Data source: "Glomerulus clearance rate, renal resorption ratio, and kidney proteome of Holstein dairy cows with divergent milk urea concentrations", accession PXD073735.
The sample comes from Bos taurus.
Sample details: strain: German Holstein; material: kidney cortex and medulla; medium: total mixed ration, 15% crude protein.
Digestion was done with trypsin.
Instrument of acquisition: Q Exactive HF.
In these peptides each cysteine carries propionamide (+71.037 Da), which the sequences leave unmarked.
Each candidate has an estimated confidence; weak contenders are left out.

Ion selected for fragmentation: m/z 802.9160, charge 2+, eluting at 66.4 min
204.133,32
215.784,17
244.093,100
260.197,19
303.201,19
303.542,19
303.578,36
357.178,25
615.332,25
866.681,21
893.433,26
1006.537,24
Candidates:
  DQIELIENM[+15.9949]VTVGK, probability 90%
Molecular formula: C68H117N17O25S
Calculated monoisotopic mass: 1603.8127 Da
Intensity explained: 62%
Bond coverage: 6 of 13
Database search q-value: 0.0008
Protein: Adenosine 5'-monophosphoramidase HINT3 (HINT3, Q2YDJ4)
Residues: 102-115
Species: Bos taurus
Neutral mass: 1603.817 Da
Order not fixed by the main ion series: D1-Q2, E4-L5, E7-T11, G13-K14
Annotated peaks:
- 204.133: y2
- 303.201: y3
- 893.433: y8
- 1006.537: y9
- 244.093: b2
- 357.178: b3